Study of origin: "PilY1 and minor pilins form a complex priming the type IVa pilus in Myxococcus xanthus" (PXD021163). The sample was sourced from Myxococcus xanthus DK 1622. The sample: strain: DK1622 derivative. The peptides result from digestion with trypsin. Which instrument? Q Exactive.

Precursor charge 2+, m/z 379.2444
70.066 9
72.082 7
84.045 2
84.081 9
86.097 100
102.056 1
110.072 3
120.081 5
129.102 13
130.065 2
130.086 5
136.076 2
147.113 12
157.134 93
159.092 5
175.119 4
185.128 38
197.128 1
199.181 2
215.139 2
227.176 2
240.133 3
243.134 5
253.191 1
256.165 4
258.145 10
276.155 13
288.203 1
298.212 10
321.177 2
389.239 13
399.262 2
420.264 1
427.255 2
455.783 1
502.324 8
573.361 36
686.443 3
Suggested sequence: ALALLEK
Certainty: 0.95
Theoretical neutral mass: 756.4745 Da
Error: -0.4 ppm
Matched intensity: 89%
Bonds covered: 6 of 6
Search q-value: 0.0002
Neutral mass: 756.474 Da
Residues the ladder does not order: none
Ion assignments:
84.045 → immonium E-H2O
84.081 → immonium K-NH3
86.097 → immonium L/I
102.056 → immonium E
129.102 → y1-H2O
130.086 → y1-NH3
147.113 → y1
157.134 → a2
185.128 → b2
199.181 → int. LL-CO
215.139 → int. LE-CO
227.176 → int. LL
243.134 → int. LE
256.165 → b3
258.145 → y2-H2O
276.155 → y2
298.212 → int. LAL
389.239 → y3
427.255 → int. ALLE
502.324 → y4
573.361 → y5
686.443 → y6